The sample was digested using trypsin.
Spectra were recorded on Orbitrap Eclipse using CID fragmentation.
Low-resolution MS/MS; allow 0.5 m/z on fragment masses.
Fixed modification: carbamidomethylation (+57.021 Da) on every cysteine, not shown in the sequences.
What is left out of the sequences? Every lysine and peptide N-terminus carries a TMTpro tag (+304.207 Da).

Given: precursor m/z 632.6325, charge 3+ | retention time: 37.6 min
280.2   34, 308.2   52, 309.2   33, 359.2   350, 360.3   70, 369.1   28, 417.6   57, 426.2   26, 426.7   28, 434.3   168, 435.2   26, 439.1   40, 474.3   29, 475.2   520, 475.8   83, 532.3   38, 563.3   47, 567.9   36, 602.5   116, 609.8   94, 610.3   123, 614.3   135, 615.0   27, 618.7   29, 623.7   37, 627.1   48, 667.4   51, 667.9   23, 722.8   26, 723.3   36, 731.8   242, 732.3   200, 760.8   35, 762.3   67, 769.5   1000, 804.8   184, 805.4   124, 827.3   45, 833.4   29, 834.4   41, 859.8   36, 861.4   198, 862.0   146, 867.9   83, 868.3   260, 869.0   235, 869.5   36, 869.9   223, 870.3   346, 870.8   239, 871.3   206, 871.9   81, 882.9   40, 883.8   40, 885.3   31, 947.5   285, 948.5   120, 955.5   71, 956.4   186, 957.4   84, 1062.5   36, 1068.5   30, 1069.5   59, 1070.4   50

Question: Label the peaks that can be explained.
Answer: 359.2 = y3; 434.3 = b1; 435.2 = b1+i; 475.2 = b5²⁺; 563.3 = b2; 567.9 = b7²⁺; 602.5 = y5; 667.4 = y11²⁺; 731.8 = y12²⁺; 762.3 = y6; 769.5 = b10²⁺; 804.8 = b11²⁺; 833.4 = y7; 834.4 = b4; 861.4 = b12²⁺; 947.5 = y8; 948.5 = y8+i; 1062.5 = y9

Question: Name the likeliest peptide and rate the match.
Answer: EERDDNACQDALR (99%)

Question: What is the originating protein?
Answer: methylmalonyl-CoA mutase (KY5_0406, A0A291Q1Q7), residues 504 to 516.

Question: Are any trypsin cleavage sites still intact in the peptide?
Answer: The number of missed sites is 1: after R3.

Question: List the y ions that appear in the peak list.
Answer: y3, y5, y6, y7, y8, y9, y11 and y12.

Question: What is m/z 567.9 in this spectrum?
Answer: Ion: b7²⁺. m/z: 567.9. Corresponds to the first 7 residues (EERDDNA), charge 2+.